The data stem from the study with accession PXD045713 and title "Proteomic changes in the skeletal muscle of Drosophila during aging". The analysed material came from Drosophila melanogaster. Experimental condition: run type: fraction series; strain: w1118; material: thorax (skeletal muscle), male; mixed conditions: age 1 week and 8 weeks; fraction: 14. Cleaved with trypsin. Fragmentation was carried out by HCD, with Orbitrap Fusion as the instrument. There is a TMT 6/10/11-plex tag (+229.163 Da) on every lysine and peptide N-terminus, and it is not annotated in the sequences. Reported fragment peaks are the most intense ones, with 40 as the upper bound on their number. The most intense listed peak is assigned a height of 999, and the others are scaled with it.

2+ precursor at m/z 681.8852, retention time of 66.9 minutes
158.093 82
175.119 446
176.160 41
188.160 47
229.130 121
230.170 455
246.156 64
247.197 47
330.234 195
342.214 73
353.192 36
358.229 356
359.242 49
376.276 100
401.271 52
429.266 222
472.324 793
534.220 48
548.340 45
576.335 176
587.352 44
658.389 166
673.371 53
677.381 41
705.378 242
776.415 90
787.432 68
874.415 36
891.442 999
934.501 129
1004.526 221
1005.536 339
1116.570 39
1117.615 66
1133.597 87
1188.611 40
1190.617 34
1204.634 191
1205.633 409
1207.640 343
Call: QAFEADILAR
Chance of being right: 0.99
PTMs: only the fixed ones
Calculated monoisotopic mass: 1361.7506 Da
Precursor error: +3.8 ppm
Matched intensity: 79%
Bonds covered: 9 of 9
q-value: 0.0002
Protein: Protein PALS1 (sdt, E2QD98)
Position in protein: 1873-1882
Species: Drosophila melanogaster
Order not shown by the fragments: none
Labelled peaks:
158.093: y1-NH3+
175.119: y1+
229.130: y2-NH3+
230.170: cleaved tag
246.156: y2+
330.234: a1+
342.214: y3-NH3+
358.229: b1+
359.242: y3+
401.271: a2+
429.266: b2+
472.324: y4+
548.340: a3+
576.335: b3+
587.352: y5+
658.389: y6+
673.371: precursor-NH3++
677.381: a4+
705.378: b4+
776.415: b5+
787.432: y7+
874.415: b6-NH3+
891.442: b6+
934.501: y8+
1004.526: b7+
1005.536: y9+
1117.615: b8+